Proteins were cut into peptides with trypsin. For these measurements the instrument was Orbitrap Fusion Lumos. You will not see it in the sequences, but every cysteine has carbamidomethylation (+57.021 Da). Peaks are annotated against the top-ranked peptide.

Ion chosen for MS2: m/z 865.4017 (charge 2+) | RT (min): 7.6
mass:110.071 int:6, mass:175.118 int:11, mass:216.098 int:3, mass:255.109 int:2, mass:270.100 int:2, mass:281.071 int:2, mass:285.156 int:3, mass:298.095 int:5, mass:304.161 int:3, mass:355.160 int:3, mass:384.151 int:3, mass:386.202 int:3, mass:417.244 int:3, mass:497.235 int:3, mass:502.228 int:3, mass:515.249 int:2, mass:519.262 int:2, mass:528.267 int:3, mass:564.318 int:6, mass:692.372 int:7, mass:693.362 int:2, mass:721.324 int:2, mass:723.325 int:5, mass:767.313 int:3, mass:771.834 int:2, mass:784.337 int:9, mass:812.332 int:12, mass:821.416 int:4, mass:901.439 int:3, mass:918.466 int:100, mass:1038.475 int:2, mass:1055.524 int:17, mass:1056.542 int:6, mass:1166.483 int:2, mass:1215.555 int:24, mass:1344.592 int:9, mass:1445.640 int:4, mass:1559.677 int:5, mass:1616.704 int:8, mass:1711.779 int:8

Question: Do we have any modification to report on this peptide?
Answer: No, none to report.

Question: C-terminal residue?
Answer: Residue: arginine (R).

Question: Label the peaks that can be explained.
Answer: 110.071 [Imm-H]; 175.118 [y1+]; 216.098 [int NT]; 270.100 [int CH-CO]; 285.156 [b3+]; 298.095 [int CH]; 304.161 [y2+]; 355.160 [int PEQ]; 386.202 [b4+]; 417.244 [y3+]; 497.235 [b5-H2O+]; 502.228 [int PEQF]; 515.249 [b5+]; 519.262 [y8-H2O++]; 528.267 [y8++]; 564.318 [y4+]; 692.372 [y5+]; 723.325 [y11++]; 771.834 [y12-NH3++]; 784.337 [a7+]; 812.332 [b7+]; 821.416 [y6+]; 901.439 [y7-NH3+]; 918.466 [y7+]; 1055.524 [y8+]; 1166.483 [b10+]; 1215.555 [y9+]; 1344.592 [y10+]; 1445.640 [y11+]; 1559.677 [y12+]; 1616.704 [y13+]

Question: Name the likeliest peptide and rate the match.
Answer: LGNTECHPEQFLER [99%]

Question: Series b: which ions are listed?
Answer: b3, b4, b5, b7 and b10.